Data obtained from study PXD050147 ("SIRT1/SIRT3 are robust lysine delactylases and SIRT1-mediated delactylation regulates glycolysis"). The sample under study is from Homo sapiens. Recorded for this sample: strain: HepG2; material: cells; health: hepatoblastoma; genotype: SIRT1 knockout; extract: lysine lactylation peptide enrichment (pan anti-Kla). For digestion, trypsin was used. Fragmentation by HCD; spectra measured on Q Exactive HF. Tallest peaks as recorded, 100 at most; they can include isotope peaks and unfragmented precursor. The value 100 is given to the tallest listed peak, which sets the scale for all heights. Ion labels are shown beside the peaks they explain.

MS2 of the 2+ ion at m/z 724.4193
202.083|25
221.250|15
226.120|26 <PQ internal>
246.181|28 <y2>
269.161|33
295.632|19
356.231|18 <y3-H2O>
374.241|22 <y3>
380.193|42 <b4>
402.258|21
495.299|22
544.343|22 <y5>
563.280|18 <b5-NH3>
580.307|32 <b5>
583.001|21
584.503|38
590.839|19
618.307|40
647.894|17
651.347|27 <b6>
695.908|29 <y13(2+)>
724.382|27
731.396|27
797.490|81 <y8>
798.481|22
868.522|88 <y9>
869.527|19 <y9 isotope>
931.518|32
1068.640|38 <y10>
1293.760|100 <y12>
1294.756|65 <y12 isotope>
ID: GPPQK[Lactyl]AGPVAVQVK, moderate
Precursor neutral mass: 1446.824 Da